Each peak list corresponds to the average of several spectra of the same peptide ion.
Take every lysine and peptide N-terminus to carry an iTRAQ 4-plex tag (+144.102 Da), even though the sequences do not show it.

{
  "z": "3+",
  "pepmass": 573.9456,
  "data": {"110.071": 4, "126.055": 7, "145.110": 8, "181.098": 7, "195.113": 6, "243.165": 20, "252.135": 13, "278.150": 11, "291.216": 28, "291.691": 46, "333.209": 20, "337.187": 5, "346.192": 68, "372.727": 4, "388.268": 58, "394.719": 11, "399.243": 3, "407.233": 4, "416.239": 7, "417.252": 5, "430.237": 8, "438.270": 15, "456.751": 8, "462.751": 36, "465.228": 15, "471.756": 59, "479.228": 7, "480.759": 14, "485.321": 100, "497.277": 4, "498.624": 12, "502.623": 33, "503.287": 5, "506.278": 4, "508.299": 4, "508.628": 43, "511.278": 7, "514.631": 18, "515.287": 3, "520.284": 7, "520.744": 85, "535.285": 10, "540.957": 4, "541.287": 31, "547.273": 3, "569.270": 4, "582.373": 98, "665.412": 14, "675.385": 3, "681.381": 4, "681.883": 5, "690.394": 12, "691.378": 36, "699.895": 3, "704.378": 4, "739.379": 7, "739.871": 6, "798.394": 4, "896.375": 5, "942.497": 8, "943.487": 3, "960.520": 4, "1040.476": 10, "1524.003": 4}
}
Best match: HRPSS(ph)PAT(ph)PPPK
Probability: 95%
Could also be: none
Formula: C64[13C]6H116N20[15N]2O24P2 | Monoisotopic mass: 1718.8150 Da | Matched intensity: 62% | Order taken from the database: H1-R2, P3-A7
Matched peaks:
| m/z | ion |
|---|---|
| 291.22 | y1 |
| 388.27 | y2 |
| 485.32 | y3 |
| 243.17 | y3²⁺ |
| 582.37 | y4 |
| 291.69 | y4²⁺ |
| 438.27 | b2 |
| 479.23 | b7²⁺ |
| 665.41 | y5-H3PO4 |
| 333.21 | y5-H3PO4²⁺ |
| 417.25 | y7-H3PO4²⁺ |
| 691.38 | b5-H3PO4 |
| 346.19 | b5-H3PO4²⁺ |
| 394.72 | b6-H3PO4²⁺ |
| 430.24 | b7-H3PO4²⁺ |
| 1040.48 | b8-H3PO4 |
| 520.74 | b8-H3PO4²⁺ |
| 569.27 | b9-H3PO4²⁺ |
| 541.29 | p-H3PO4³⁺ |
| 195.11 | internal PP |
| 110.07 | imm. H |
| 145.11 | tag ion |

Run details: Origin (species): Mus musculus. Fragmentation | HCD.